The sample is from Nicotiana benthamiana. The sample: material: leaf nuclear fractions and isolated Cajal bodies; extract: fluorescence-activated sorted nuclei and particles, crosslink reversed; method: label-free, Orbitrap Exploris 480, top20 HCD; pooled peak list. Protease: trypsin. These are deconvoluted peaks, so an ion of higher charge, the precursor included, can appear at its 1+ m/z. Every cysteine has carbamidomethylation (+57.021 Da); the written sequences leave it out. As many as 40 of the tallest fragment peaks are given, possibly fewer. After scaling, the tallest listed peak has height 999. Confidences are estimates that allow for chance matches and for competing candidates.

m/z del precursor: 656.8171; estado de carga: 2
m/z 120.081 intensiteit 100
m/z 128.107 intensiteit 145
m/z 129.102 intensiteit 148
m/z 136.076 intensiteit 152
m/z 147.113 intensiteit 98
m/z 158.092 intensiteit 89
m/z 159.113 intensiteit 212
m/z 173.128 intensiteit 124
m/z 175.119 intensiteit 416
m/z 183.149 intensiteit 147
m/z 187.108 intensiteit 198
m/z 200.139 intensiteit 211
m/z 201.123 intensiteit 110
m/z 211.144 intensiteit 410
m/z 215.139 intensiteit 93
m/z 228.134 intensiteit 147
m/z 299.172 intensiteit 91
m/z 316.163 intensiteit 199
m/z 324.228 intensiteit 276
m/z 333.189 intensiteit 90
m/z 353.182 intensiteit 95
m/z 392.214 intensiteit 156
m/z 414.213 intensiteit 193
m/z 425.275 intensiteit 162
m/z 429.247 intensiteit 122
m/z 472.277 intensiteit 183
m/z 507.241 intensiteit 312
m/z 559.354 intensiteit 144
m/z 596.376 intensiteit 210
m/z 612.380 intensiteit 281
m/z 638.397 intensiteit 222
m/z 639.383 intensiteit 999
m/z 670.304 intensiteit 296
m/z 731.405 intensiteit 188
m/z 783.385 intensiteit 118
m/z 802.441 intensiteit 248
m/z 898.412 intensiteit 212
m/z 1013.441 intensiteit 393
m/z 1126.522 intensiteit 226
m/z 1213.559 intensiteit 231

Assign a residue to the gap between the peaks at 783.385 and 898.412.
The observed gap, 115.027, agrees with the residue mass of aspartate (D), 115.027.

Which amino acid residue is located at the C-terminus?
K, that is, lysine.

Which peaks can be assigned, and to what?
mz,ion
147.113,y1 +K
392.214,y4 +GTS
507.241,y5 +N(+0.98)
670.304,y6 +Y
783.385,y7 +L
898.412,y8 +D
1013.441,y9 +D
1126.522,y10 +L
1213.559,y11 +S
187.108,b2 +VS
129.102,y1-H2O
159.113,a2
136.076,imm Y

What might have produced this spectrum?
VSLDDLYN(+0.98)GTSK
Chance of being right: 99%